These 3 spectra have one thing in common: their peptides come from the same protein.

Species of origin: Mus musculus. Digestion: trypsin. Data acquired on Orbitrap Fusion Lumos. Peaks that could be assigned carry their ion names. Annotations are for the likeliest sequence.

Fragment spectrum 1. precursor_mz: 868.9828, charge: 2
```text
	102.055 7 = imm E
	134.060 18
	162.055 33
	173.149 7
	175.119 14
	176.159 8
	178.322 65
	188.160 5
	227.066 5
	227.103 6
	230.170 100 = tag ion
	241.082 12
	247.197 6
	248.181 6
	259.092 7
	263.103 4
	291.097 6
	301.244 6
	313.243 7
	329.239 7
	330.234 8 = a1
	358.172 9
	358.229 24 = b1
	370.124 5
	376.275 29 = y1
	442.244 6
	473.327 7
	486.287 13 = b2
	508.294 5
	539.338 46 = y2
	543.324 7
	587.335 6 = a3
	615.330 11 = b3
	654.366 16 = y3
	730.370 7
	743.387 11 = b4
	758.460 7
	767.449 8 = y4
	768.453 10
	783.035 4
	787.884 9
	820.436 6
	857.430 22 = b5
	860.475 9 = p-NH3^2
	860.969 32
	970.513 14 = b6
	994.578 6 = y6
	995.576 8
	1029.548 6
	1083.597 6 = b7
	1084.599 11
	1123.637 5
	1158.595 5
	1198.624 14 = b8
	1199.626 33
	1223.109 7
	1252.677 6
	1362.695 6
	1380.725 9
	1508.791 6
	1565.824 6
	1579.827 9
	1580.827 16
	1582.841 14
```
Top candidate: [+229.1629]-QQEQNIIN[+0.9840]YK[+229.1629]
Posterior probability: 0.99

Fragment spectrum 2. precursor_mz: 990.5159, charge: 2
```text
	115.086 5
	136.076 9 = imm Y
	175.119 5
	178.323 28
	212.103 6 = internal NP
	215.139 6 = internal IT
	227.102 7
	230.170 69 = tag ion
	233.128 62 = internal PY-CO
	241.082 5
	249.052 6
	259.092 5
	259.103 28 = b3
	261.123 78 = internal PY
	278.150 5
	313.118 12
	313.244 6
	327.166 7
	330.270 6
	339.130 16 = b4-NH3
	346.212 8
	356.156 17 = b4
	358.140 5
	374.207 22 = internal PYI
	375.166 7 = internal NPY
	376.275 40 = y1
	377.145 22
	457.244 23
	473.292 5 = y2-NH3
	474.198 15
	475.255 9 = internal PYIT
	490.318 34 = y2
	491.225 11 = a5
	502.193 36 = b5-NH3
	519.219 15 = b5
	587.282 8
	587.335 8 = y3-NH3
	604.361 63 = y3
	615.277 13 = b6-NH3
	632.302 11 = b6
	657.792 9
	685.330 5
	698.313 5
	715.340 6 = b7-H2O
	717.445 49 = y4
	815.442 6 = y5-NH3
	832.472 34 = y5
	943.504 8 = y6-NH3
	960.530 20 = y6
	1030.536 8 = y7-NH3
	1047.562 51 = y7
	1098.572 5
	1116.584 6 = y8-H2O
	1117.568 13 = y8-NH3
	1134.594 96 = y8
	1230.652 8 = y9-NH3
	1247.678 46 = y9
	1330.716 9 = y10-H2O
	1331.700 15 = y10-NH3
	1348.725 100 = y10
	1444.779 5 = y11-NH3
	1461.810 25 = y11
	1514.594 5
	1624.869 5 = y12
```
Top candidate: SGNPYITLSSQDINNK[+229.1629]
Posterior probability: 0.99

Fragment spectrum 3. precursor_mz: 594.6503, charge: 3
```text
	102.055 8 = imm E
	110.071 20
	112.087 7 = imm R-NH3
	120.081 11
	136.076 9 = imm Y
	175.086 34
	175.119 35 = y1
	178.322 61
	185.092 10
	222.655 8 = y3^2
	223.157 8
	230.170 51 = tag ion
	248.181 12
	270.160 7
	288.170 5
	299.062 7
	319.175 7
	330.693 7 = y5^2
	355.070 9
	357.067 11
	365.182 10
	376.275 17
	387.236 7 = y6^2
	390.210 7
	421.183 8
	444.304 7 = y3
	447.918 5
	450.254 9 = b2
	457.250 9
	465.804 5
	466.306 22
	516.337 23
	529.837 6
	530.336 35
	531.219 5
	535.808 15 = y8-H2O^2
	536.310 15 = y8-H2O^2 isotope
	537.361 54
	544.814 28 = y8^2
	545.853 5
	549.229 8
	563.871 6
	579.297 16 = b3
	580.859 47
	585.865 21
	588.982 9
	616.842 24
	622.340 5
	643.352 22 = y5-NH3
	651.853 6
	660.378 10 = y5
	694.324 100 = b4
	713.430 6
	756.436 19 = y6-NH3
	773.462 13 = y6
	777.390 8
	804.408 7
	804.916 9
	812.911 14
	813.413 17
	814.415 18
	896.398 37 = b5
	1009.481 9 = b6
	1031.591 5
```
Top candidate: [+229.1629]-GYEDW[+15.9949]LLSEIRR
Posterior probability: 0.90

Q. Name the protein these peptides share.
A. Alpha-actinin-3 (Actn3, O88990).

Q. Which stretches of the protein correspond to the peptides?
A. GYEDWLLSEIRR (390-401), SGNPYITLSSQDINNK (601-616), QQEQNIINYK (686-695).

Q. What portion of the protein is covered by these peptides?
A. Of the 900 residues in the protein, the peptides cover 38, or 4%.